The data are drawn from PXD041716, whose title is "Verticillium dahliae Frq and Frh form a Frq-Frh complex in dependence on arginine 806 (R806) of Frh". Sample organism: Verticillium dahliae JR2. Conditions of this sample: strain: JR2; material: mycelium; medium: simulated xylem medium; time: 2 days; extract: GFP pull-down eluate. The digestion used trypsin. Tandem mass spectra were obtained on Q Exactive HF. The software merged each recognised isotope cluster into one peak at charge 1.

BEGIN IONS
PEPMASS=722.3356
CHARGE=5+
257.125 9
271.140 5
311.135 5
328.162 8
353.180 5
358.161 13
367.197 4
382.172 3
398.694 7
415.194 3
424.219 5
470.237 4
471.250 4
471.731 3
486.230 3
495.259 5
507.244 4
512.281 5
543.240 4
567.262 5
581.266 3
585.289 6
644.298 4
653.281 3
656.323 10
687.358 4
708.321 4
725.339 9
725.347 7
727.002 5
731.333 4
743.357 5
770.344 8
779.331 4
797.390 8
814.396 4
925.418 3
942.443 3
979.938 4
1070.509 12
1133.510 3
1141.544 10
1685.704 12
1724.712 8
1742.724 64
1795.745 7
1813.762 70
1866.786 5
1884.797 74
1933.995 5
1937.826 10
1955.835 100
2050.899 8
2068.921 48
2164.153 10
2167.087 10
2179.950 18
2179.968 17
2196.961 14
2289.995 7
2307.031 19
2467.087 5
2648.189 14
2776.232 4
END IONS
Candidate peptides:
- IEDLNASAQQAAAQQLAAAGGADH(cam)DHAGHSHGESSK (confidence 40%)
- IEDLNASAQQAAAQQLAAAGGADHD(cam)HAGHSHGESSK (confidence 35%)
- IEDLNASAQQAAAQQLAAAGGAD(cam)HDHAGHSHGESSK (confidence 5%)
Precursor neutral mass: 3606.642 Da
Peak identities, assuming the first:
  1955.835 y20
  1884.797 y19
  1813.762 y18
  1742.724 y17
  2068.921 y21
  2307.031 y23-H2O
  2179.950 y22-NH3
  2196.961 y22
  2648.189 y27-H2O
  358.161 b3
  1070.509 b10
  1685.704 y16
  656.323 b6
  1141.544 b11
  1937.826 y20-H2O
  257.125 internal QQ
  328.162 internal AQQ
  2050.899 y21-H2O
  1724.712 y17-H2O
  725.347 b7-H2O
  1795.745 y18-H2O
  585.289 b5
  567.262 y11(2+)
  1866.786 y19-H2O
  2467.087 y25
  271.140 internal QAA
  743.357 b7
  471.250 b4
  2776.232 y28-H2O
  644.298 y6
  507.244 y5
  779.331 y14(2+)
  814.396 b8
  731.333 y7
  925.418 y9
  415.194 internal SAQQ
  942.443 b9
  1133.510 y11